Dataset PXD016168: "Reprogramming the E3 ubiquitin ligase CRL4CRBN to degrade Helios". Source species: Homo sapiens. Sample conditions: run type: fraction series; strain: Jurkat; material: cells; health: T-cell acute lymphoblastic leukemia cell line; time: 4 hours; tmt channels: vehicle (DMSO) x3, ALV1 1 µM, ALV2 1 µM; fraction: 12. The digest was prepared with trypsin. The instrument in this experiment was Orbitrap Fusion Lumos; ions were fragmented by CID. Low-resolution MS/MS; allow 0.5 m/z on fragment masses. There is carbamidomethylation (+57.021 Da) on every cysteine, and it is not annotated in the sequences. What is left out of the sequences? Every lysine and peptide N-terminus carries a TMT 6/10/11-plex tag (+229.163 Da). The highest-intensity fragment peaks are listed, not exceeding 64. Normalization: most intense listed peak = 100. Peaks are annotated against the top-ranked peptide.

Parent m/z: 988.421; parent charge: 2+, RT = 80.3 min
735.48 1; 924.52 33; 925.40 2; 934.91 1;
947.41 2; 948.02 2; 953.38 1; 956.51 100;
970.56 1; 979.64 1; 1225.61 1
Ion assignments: y9 924.52; y9+i 925.40
Potential peptides:
1) M[Oxidation]GGMEGPFGGGM[Oxidation]ENMGR	outside chance
2) M[Oxidation]GGMEGPFGGGMENM[Oxidation]GR	outside chance
3) MGGM[Oxidation]EGPFGGGM[Oxidation]ENMGR	outside chance
4) MGGM[Oxidation]EGPFGGGMENM[Oxidation]GR	outside chance
The peaks do not settle the modification site.
Precursor neutral mass: 1974.827 Da